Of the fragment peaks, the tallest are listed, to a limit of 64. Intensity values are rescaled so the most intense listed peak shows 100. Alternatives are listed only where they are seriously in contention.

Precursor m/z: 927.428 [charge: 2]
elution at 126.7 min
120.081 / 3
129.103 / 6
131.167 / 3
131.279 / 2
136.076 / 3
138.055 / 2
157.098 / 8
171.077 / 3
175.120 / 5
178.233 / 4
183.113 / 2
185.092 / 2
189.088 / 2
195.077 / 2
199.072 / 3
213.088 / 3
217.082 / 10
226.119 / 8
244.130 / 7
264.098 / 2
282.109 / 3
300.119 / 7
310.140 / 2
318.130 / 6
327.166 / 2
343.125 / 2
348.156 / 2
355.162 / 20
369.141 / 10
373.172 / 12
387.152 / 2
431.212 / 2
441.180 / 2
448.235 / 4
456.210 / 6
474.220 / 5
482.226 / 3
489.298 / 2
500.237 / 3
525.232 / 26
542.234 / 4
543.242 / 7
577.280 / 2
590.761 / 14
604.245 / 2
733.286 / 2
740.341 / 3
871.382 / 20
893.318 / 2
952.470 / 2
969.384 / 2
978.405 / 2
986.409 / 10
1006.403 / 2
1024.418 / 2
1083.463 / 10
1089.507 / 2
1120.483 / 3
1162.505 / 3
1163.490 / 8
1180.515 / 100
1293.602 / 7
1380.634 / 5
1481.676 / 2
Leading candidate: (carb)-ISETSLPPDMYEC(cam)LR
Confidence: probable
Mods: carbamylation on the N-terminus and carbamidomethylation on C13; Formula: C78H124N20O28S2; Monoisotopic mass: 1852.8335 Da; Matched intensity: 79%; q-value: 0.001; Species: Homo sapiens
Assignments: 129.103 -> a1, 136.076 -> imm. Y, 157.098 -> b1, 171.077 -> int(TS-H2O), 175.120 -> y1, 185.092 -> int(PD-CO), 189.088 -> int(TS), 199.072 -> int(SE-H2O), 213.088 -> int(PD), 217.082 -> int(SE), 226.119 -> b2-H2O, 244.130 -> b2, 300.119 -> int(SET-H2O), 310.140 -> int(PPD), 318.130 -> int(SET), 355.162 -> b3-H2O, 373.172 -> b3, 431.212 -> y3-NH3, 441.180 -> int(PPDM), 448.235 -> y3, 456.210 -> b4-H2O, 474.220 -> b4, 542.234 -> y8^2+, 543.242 -> b5-H2O, 577.280 -> y4, 590.761 -> y9^2+, 604.245 -> int(PPDMY), 733.286 -> int(PPDMYE), 740.341 -> y5, 871.382 -> y6, 969.384 -> y7-NH3, 986.409 -> y7, 1083.463 -> y8, 1162.505 -> y9-H2O, 1163.490 -> y9-NH3, 1180.515 -> y9, 1293.602 -> y10, 1380.634 -> y11, 1481.676 -> y12

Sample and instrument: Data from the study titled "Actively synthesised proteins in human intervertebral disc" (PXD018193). Species: Homo sapiens. Sample conditions: material: annulus fibrosus; clinical group: adolescent idiopathic scoliosis (young, non-degenerated); treatment: ex vivo explant culture with heavy arginine and lysine in hypoxia (1% oxygen); time: 7 days; medium: arginine- and lysine-free alpha-MEM with 10% dialysed FBS, Arg6 and Lys4. The proteins underwent trypsin digestion. Spectra were recorded on Orbitrap Fusion Lumos using HCD fragmentation.